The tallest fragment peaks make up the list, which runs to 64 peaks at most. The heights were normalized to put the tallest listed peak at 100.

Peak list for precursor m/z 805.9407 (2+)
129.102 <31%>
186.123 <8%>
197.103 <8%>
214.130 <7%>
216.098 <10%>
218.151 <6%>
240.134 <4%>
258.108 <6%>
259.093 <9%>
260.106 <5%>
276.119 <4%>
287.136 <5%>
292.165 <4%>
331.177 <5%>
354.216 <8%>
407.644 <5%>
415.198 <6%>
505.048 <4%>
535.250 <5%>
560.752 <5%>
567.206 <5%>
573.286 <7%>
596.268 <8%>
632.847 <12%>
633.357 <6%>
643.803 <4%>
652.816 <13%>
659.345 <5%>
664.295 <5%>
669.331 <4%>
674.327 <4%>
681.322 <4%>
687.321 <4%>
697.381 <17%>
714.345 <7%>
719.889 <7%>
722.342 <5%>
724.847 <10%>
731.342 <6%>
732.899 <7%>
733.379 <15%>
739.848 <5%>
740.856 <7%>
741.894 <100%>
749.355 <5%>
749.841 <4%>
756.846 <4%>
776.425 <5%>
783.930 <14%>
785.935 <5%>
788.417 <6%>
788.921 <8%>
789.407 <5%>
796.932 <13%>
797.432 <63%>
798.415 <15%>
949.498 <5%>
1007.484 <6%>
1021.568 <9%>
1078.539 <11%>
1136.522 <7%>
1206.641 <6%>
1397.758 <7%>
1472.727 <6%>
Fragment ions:
* 218.151 = y2 +AK
* 573.286 = y5 +PEE
* 674.327 = y6 +T
* 1397.758 = y12
* 214.130 = b2 +GR
* 632.847 = b11++
* 697.381 = b12++ +E
* 732.899 = b13++ +A
* 129.102 = y1-H2O
* 197.103 = b2-NH3
* 1021.568 = b9-NH3
* 796.932 = precursor-H2O++
* 797.432 = precursor-NH3++
Interpretation: GRFAVHRITPEEAK - 90%
PTMs: none | Intensity explained: 31% | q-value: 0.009

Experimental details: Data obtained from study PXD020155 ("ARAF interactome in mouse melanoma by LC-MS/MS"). Organism(s): Mus musculus. Conditions of this sample: strain: NRAS-mutated mouse melanoma cells; material: cultured melanoma cells; medium: HAM F-12 with 10% fetal bovine serum; extract: anti-ARAF immunoprecipitation, on-bead tryptic digest. Enzyme used for proteolysis: trypsin. Peptides were fragmented with HCD and the spectra were recorded on Q Exactive HF-X.